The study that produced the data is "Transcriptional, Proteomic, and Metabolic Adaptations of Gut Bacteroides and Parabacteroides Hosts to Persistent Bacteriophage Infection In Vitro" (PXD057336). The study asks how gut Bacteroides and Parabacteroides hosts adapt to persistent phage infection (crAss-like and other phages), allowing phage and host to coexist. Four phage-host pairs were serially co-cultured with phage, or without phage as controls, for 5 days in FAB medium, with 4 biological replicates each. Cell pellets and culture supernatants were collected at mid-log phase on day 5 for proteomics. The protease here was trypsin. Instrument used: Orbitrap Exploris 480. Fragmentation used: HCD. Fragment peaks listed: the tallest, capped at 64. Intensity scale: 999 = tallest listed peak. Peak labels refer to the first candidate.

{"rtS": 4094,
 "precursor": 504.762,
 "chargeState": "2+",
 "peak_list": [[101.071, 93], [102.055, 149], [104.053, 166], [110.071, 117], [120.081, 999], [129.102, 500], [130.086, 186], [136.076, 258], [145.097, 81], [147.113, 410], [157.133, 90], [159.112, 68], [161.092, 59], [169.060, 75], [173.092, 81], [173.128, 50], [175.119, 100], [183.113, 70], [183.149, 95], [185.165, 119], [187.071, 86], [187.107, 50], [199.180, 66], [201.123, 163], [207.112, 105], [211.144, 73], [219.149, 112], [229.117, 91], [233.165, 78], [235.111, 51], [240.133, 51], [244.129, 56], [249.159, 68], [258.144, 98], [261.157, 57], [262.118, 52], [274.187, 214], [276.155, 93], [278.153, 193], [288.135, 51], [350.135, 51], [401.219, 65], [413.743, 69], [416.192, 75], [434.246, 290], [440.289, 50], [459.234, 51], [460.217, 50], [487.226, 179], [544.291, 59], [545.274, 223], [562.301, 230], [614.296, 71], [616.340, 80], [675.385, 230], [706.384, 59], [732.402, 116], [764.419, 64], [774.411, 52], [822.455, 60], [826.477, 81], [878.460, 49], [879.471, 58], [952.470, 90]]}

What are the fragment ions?
- 147.113: y1 +K
- 278.153: y2 +M
- 434.246: y4 +GV
- 562.301: y5 +Q
- 675.385: y6 +L
- 822.455: y7 +F
- 879.471: y8 +G
- 187.071: b2 +EG
- 129.102: y1-H2O
- 130.086: y1-NH3
- 545.274: y5-NH3
- 169.060: b2-H2O
- 614.296: b6-H2O
- 102.055: a1
- 233.165: internal FL-CO
- 261.157: internal FL
- 288.135: internal GVM
- 416.192: internal QGVM
- 101.071: imm. Q
- 104.053: imm. M
- 120.081: imm. F

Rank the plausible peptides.
EGFLQGVMK
P(correct): 0.99
Not ruled out: none close

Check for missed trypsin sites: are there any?
No, none.

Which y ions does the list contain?
y1, y2, y4, y5, y6, y7 and y8.

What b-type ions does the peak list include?
b2.

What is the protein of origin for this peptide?
Valine--tRNA ligase (valS, A0A412YI93, Bacteroides intestinalis), residues 826 to 834 (not unique: other genes encoding it, 1).